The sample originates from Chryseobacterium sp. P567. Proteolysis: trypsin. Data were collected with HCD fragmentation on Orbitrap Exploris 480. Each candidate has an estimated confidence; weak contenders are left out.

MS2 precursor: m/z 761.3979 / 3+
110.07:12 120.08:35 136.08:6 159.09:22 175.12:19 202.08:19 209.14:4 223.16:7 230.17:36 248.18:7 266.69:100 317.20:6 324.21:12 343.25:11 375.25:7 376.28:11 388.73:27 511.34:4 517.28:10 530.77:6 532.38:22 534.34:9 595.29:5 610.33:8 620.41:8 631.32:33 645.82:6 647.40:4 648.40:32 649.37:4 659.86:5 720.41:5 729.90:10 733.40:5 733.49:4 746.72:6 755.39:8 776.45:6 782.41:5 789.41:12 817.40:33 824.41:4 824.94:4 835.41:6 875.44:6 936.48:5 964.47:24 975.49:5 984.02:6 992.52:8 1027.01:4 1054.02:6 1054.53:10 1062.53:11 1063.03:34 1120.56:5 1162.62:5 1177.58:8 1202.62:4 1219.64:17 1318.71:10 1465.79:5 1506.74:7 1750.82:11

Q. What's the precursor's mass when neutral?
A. From (m/z − 1.00728) × 3 we get 2281.172 Da.

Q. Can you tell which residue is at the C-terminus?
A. Arginine (R).

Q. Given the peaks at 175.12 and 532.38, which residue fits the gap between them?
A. The residue matching the gap of 357.26 is lysine (K) with a TMT 6/10/11-plex tag, residue mass 357.26.

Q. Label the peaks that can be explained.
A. 266.69 is y2++; 230.17 is cleaved tag; 120.08 is imm F; 817.40 is b5; 631.32 is b4; 388.73 is y4++; 964.47 is b6; 159.09 is imm W; 532.38 is y2; 175.12 is y1; 1219.64 is y9; 789.41 is a5; 324.21 is y3++; 1750.82 is b14; 1054.53 is b15++; 1318.71 is y10; 517.28 is b3; 755.39 is p-H2O+++; 610.33 is y9++; 992.52 is y6; 1177.58 is b9; 1506.74 is b12; 776.45 is y4; 733.40 is y11++; 1162.62 is y8; 1120.56 is b8; 975.49 is y6-NH3; 936.48 is a6; 1465.79 is y11; 659.86 is y10++; 1202.62 is y9-NH3; 647.40 is y3

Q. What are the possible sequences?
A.
- [TMT6plex]-GTENWFVGGITDEN[Deamidated]K[TMT6plex]R | 0.99